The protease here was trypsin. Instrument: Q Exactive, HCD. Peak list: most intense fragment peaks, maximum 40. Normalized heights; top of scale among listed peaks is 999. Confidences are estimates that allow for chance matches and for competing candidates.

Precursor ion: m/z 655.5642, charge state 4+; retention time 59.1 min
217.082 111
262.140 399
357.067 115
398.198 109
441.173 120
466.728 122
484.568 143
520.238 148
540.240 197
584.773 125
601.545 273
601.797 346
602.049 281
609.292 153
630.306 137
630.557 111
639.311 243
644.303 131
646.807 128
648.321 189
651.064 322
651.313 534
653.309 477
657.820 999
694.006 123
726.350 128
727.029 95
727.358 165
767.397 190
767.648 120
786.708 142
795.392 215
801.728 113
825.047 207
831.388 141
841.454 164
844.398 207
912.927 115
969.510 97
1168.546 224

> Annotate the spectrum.
ion	m/z
y_11²⁺	657.820
y_16³⁺	651.313
b_11²⁺	653.309
y_2	262.140
y_20⁴⁺+i	601.797
p-H2O⁴⁺	651.064
y_20⁴⁺+2i	602.049
y_20⁴⁺	601.545
b_10	1168.546
y_6	795.392
b_15²⁺	844.398
b_21³⁺	825.047
b_5	540.240
y_5	648.321
y_18³⁺+i	727.358
y_10²⁺	609.292
y_12³⁺	484.568
b_20³⁺	786.708
y_5-H2O	630.306
b_11-H2O²⁺	644.303
y_12²⁺	726.350
b_10²⁺	584.773
y_17³⁺	694.006
y_7²⁺	466.728
b_4	441.173
b_16²⁺	912.927
y_20³⁺	801.728
b_2	217.082
y_6²⁺	398.198
y_18³⁺	727.029

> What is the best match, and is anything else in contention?
TN[Deamidated]SHVKEELEHPGVEHFKEEDK (0.95)